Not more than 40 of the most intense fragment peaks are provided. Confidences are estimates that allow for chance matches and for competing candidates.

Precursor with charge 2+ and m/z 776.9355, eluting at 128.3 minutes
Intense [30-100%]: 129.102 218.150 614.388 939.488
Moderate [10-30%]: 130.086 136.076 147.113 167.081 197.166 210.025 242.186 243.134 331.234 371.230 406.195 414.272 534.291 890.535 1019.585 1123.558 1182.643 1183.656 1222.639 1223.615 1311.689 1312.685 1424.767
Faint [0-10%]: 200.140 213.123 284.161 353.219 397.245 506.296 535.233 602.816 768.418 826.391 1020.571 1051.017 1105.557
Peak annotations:
mz,ion
147.113,y1 +K
218.150,y2 +A
331.234,y3 +I
614.388,y6 +PSV
890.535,y8 +LY
1019.585,y9 +E
1182.643,y10 +Y
1311.689,y11 +E
1424.767,y12 +L
242.186,b2 +KL
371.230,b3 +E
534.291,b4 +Y
939.488,b7 +ELY
1123.558,b9 +PS
1222.639,b10 +V
129.102,y1-H2O
130.086,y1-NH3
200.140,y2-H2O
353.219,b3-H2O
1105.557,b9-H2O
602.816,b10-H2O++
506.296,a4
768.418,parent-NH3++
243.134,LE internal
284.161,PSV internal
397.245,PSVI internal
406.195,LEY internal
136.076,Y immonium
1183.656,y10 M+1
1312.685,y11 M+1
Peptide: KLEYELYPSVIAK
Match probability: 99%
Modified residues: none
Cleavages seen: 10 of 12
Source protein: Phosphoribosylglycinamide formyltransferase (purN, P65897)
Position in protein: 173-185

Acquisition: The sample was obtained from Staphylococcus aureus. Sample conditions: material: cytoplasmic proteins; method: label-free nanoLC-MS/MS. The protease here was trypsin.